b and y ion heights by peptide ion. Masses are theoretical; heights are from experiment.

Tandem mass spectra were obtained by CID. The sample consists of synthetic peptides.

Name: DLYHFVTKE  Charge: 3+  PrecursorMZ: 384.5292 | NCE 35
148.060	1	y1
189.105	1	y3(2+)
229.118	8	b2
238.639	1	y4(2+)
265.124	1	b4(2+)
276.155	1	y2
312.174	1	y5(2+)
338.658	1	b5(2+)
377.203	3	y3
380.703	1	y6(2+)
392.182	1	b3
462.235	100	y7(2+)
476.271	1	y4
518.777	1	y8(2+)
529.241	1	b4
623.340	1	y5
676.309	1	b5
760.399	1	y6
775.377	1	b6
876.425	1	b7

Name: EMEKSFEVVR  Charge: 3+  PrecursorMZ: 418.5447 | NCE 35
175.119	17	y1
187.132	22	y3(2+)
251.653	19	y4(2+)
259.618	2	b4(2+)
261.090	6	b2
274.187	41	y2
303.134	4	b5(2+)
325.187	13	y5(2+)
368.703	19	y6(2+)
373.256	91	y3
376.668	3	b6(2+)
390.133	17	b3
432.751	100	y7(2+)
497.272	40	y8(2+)
502.298	90	y4
540.258	3	b9(2+)
562.792	13	y9(2+)
605.260	1	b5
649.367	5	y5
736.399	1	y6
864.494	10	y7
881.371	1	b7

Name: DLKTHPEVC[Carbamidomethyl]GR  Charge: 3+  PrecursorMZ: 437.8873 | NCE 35
175.119	1	y1
229.118	2	b2
229.634	1	b4(2+)
232.140	1	y2
246.123	1	y4(2+)
298.164	2	b5(2+)
310.645	1	y5(2+)
346.690	1	b6(2+)
357.213	1	b3
359.171	100	y6(2+)
392.171	3	y3
411.211	10	b7(2+)
427.701	2	y7(2+)
458.261	1	b4
460.745	1	b8(2+)
478.224	13	y8(2+)
491.239	14	y4
540.761	1	b9(2+)
542.272	38	y9(2+)
569.271	1	b10(2+)
595.320	28	b5
598.814	3	y10(2+)
620.282	4	y5
692.373	1	b6
717.335	8	y6
854.394	1	y7
920.484	1	b8
955.441	1	y8

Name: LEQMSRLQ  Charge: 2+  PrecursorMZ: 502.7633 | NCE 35
147.076	8	y1
243.134	53	b2
252.150	1	y4(2+)
260.160	29	y2
317.671	1	y5(2+)
371.193	45	b3
373.187	86	b6(2+)
381.700	82	y6(2+)
416.262	25	y3
429.729	9	b7(2+)
446.221	11	y7(2+)
503.294	1	y4
589.265	6	b5
634.334	71	y5
745.366	42	b6
762.393	100	y6
858.450	43	b7
891.435	3	y7

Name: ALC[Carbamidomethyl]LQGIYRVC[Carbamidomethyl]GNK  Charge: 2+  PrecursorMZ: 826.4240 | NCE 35
261.156	1	y2
318.177	7	y3
345.159	27	b3
458.243	11	b4
478.208	22	y4
505.266	2	y8(2+)
533.777	3	y9(2+)
538.289	1	b9(2+)
577.276	18	y5
586.302	7	b5
597.806	7	y10(2+)
643.323	10	b6
654.348	28	y11(2+)
696.350	7	b12(2+)
733.377	33	y6
734.363	92	y12(2+)
753.371	8	b13(2+)
756.407	19	b7
790.905	7	y13(2+)
896.441	63	y7
919.471	4	b8
1009.525	18	y8
1066.546	100	y9
1075.572	25	b9
1174.640	43	b10
1194.605	42	y10
1307.689	18	y11
1334.671	28	b11
1391.692	7	b12
1467.719	4	y12
1505.735	12	b13

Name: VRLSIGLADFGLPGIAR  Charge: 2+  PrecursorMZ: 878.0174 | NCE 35
246.156	1	y2
256.177	1	b2
359.240	1	y3
369.261	1	b3
416.262	1	y4
456.293	1	b4
463.277	1	b9(2+)
473.261	1	y9(2+)
508.780	1	y10(2+)
513.314	9	y5
536.811	1	b10(2+)
565.322	1	y11(2+)
569.377	2	b5
621.864	1	b12(2+)
626.398	3	y6
670.390	1	b13(2+)
683.420	5	y7
698.901	1	b14(2+)
739.482	3	b7
750.433	1	y15(2+)
755.443	1	b15(2+)
790.962	1	b16(2+)
810.520	5	b8
828.483	4	y16(2+)
830.488	100	y8
925.547	91	b9
945.515	7	y9
1016.552	8	y10
1072.615	3	b10
1129.636	7	y11
1186.658	16	y12
1242.720	18	b12
1299.742	3	y13
1339.773	1	b13
1386.774	5	y14
1396.795	2	b14
1499.858	10	y15
1509.879	2	b15
1580.916	7	b16